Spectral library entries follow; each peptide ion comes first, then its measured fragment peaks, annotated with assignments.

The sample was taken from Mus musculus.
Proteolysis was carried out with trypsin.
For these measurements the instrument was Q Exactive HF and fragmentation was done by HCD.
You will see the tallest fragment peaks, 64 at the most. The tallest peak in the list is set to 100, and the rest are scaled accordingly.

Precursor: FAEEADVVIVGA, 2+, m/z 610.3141
120.08	100	imm F
129.07	7	y2-H2O
129.10	40	?
130.09	8	?
136.08	64	?
143.12	20	?
147.08	39	y2
147.11	11	?
155.08	7	?
157.10	23	?
159.09	9	?
169.13	8	?
171.11	12	?
172.07	17	?
173.13	12	?
175.12	14	?
177.10	7	?
181.10	8	?
183.15	8	?
185.16	19	?
186.12	8	?
187.14	8	?
191.12	10	a2
197.13	9	?
199.18	10	?
201.12	22	?
205.10	7	?
213.16	15	?
215.14	14	?
217.13	11	?
219.11	10	b2
219.15	22	?
235.11	54	?
240.10	8	?
245.13	10	?
246.14	20	y3
247.14	20	?
249.12	10	?
251.10	9	?
258.11	8	?
258.14	7	?
263.10	21	?
263.14	8	?
277.12	9	?
288.20	8	?
311.13	7	?
330.13	8	internal AEE
346.18	12	?
350.17	8	?
355.07	25	?
365.19	8	?
385.21	7	?
616.37	11	?
631.38	7	?
650.33	8	?
663.26	9	b6
737.37	12	?
744.32	7	b7-H2O
762.33	25	b7
786.49	20	?
808.40	8	?
861.40	13	b8
887.53	13	?
1050.59	7	?
Confidence: 0.99

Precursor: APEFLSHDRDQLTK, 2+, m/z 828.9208
120.08	24	imm F
126.05	13	?
129.10	63	y1-H2O
130.09	34	y1-NH3
136.08	12	?
138.05	27	?
141.10	57	a2
147.11	57	y1
166.05	22	?
169.10	70	b2
175.12	21	?
199.11	17	internal PE-CO
204.09	18	?
227.10	72	internal PE
231.11	14	?
248.16	89	y2
249.12	11	internal EF-CO
277.12	23	internal EF
280.13	44	b3-H2O
298.14	93	b3
313.12	13	?
358.17	14	?
361.24	26	y3
374.17	58	internal PEF
417.22	37	a4
445.21	49	b4
472.28	35	y4-NH3
487.25	16	internal PEFL
489.30	37	y4
530.30	31	a5
558.29	23	b5
585.28	17	?
634.81	14	?
635.30	17	?
648.80	72	b11(2+)
680.35	57	y11(2+)
691.34	24	?
705.34	41	b12(2+)
744.88	14	y12(2+)
746.86	13	b13-H2O(2+)
747.37	19	b13-H2O(2+) 13C
755.87	28	b13(2+)
760.43	50	y6
764.88	18	?
784.89	17	y13-NH3(2+)
793.40	47	y13(2+)
819.92	52	p-H2O(2+)
875.45	28	y7
971.45	16	?
1012.52	36	y8
1013.51	17	?
1082.54	15	?
1099.55	100	y9
1168.54	34	b10
1212.63	36	y10
1359.70	20	y11
1488.74	21	y12
Confidence: 0.99

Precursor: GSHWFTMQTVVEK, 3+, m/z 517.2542
120.08	100	imm F
129.10	82	y1-H2O
130.07	29	?
130.09	40	y1-NH3
133.09	38	?
136.08	50	?
143.12	21	?
147.06	12	?
147.11	53	y1
156.08	12	?
157.10	12	?
157.13	22	?
159.09	44	imm W
171.11	9	?
173.13	37	?
175.12	23	?
187.14	68	?
197.13	10	?
201.12	54	?
205.10	10	?
213.09	11	?
215.14	33	?
217.14	14	?
221.13	27	?
229.12	21	?
230.11	13	?
233.16	16	?
237.12	14	?
240.13	19	?
246.10	16	?
258.15	42	y2-H2O
264.11	12	b3-H2O
266.15	12	?
269.16	27	?
272.16	9	?
276.16	47	y2
282.12	40	b3
288.20	18	?
294.14	21	?
311.17	12	?
313.15	13	?
324.15	13	?
367.23	10	?
368.66	15	?
375.22	56	y3
377.18	17	?
377.67	15	?
385.24	17	?
440.20	13	a4
468.20	23	b4
474.29	23	y4
537.31	88	?
575.34	45	y5
587.27	15	a5
615.27	13	b5
685.38	11	y6-H2O
686.37	35	y6-NH3
698.30	33	b6-H2O
703.40	20	y6
704.39	12	?
707.42	33	?
716.32	27	b6
772.43	10	?
820.51	25	?
Confidence: 0.99

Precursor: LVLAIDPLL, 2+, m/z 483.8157
120.08	20	?
129.10	4	?
132.10	6	y1
133.09	9	?
136.08	4	?
143.08	2	?
147.11	2	?
159.09	2	?
166.09	5	?
171.08	2	?
177.11	2	?
183.11	2	?
183.15	7	?
185.13	5	?
185.16	17	a2
199.18	2	?
201.12	3	?
211.14	5	?
213.09	3	?
213.16	10	b2
215.13	100	?
245.19	2	y2
259.15	6	?
298.21	3	internal LAI
303.18	8	?
324.23	2	y3-H2O
326.17	4	internal IDP
326.24	8	b3
342.24	3	y3
347.21	4	?
369.29	2	a4
391.23	9	?
397.28	10	b4
403.23	3	?
413.24	6	internal LAID
466.30	2	?
494.29	2	?
510.29	2	?
625.39	2	b6
Confidence: 0.99

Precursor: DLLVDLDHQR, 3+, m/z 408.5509
120.08	100	?
129.10	39	?
130.07	7	?
130.09	14	?
131.12	10	?
134.05	12	?
136.08	15	?
138.09	7	?
141.10	11	?
143.12	12	?
147.11	14	?
155.12	10	?
156.08	45	?
159.09	22	?
166.09	8	?
169.10	9	?
173.13	9	?
175.12	24	y1
183.11	18	?
183.15	6	?
185.16	28	?
187.11	7	?
189.12	12	?
191.12	32	?
197.13	9	?
199.18	16	?
200.14	29	?
201.12	85	a2
213.09	6	?
213.16	8	?
215.14	12	?
217.13	5	?
219.11	6	?
220.12	8	?
225.12	8	?
227.14	5	?
228.13	7	?
229.12	15	b2
242.15	16	?
242.19	6	?
244.17	6	?
251.15	8	?
255.13	9	?
260.20	6	?
282.18	5	?
303.15	7	?
308.16	6	?
326.17	10	?
334.68	7	y5(2+)
347.18	7	?
360.17	10	?
392.19	11	y6(2+)
440.24	21	y3
441.73	8	y7(2+)
454.23	10	?
472.24	6	?
473.25	9	?
555.26	8	y4
561.30	6	?
575.35	6	?
588.27	7	?
588.36	8	?
668.35	8	y5
783.37	15	y6
Confidence: 0.99

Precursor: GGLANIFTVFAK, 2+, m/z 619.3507
120.08	100	imm F
129.10	44	y1-H2O
130.05	11	?
130.07	17	?
130.09	18	y1-NH3
136.08	59	?
141.07	8	?
143.12	17	?
147.08	10	?
147.11	27	y1
155.12	8	?
157.10	8	?
157.13	10	?
159.08	11	?
159.09	26	?
165.05	11	?
166.09	9	?
169.13	28	?
171.11	8	?
173.13	20	?
175.12	21	?
182.08	12	?
183.11	17	?
183.15	13	?
185.16	11	?
186.09	19	?
187.14	9	?
197.13	65	?
199.11	10	?
199.18	12	?
200.14	23	a3
201.12	26	y2-NH3
213.09	8	?
215.14	9	?
218.15	18	y2
221.13	10	?
227.10	11	?
227.18	11	?
228.13	49	b3
233.16	12	?
235.11	8	?
245.13	9	?
249.12	9	?
254.15	8	?
261.12	8	?
271.18	11	a4
283.10	18	?
293.11	8	?
299.17	13	b4
310.21	11	?
326.17	21	?
330.18	13	?
365.22	32	y3
368.19	19	?
396.19	23	b5-NH3
464.29	11	y4
565.33	14	y5
634.34	11	?
712.40	45	y6
764.43	14	?
825.48	12	y7
927.49	15	?
939.53	17	y8
1010.57	10	y9
Confidence: 0.99